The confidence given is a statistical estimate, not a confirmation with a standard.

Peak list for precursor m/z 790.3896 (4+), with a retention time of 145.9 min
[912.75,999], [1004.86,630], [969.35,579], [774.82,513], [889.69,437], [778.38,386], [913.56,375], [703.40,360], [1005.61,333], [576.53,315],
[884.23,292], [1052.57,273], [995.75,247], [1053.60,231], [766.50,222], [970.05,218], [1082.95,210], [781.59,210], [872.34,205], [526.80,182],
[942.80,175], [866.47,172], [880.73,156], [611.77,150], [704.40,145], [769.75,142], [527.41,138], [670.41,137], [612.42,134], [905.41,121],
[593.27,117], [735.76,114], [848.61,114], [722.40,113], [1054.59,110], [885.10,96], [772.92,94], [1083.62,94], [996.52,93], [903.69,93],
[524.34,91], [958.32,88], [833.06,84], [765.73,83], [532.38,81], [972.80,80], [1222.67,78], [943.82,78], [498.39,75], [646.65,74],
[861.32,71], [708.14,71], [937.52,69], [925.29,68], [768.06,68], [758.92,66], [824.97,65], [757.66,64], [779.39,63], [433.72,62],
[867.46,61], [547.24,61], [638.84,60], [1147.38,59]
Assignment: [+229.1629]-TTDGVYEGVAIGGDRYPGSTFM[+15.9949]DHVLR
ID confidence: 99%
Bonds covered: 12 of 26
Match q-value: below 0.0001
From protein: ATP-citrate synthase (Acly, P16638)
Protein positions: 676-702
Taxon: Rattus norvegicus
Stretches of unproven order: T1-D3, G4-V5, G13-R15, P17-D23, H24-R27
Ion assignments: y4 524.34 | b3 547.24 | y17+++ 646.65 | b5 703.40 | b5 isotope 704.40 | y20+++ 722.40 | b15++ 861.32 | b6 866.47 | b6 isotope 867.46 | y15++ 884.23 | y16++ 912.75 | b16++ 942.80 | y17++ 969.35 | y18++ 1004.86 | b8 1052.57 | b8 isotope 1053.60 | y20++ 1082.95 | y21++ 1147.38 | b10 1222.67

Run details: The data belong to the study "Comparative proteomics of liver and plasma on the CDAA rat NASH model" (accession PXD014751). Sampled organism(s): Rattus norvegicus. Rats were fed a choline-deficient L-amino acid-defined (CDAA) diet with cholesterol to induce NASH or a choline-supplemented (CSAA) control diet, and liver and plasma were profiled by TMT proteomics at 12 weeks to find fibrosis-predictive plasma biomarkers. Healthy and diseased animals were distributed equally across TMT plexes, and the results were integrated with liver RNA-Seq and histology. Sample details: strain: Han Wistar (RjHan:WI); time: 12 weeks on diet; diet: CDAA and CSAA animals mixed in one TMT plex. Digestion of the proteins employed trypsin. The fragmentation method was CID, and the measurements were made on Orbitrap Fusion Lumos. Fragment tolerance: 0.5 m/z.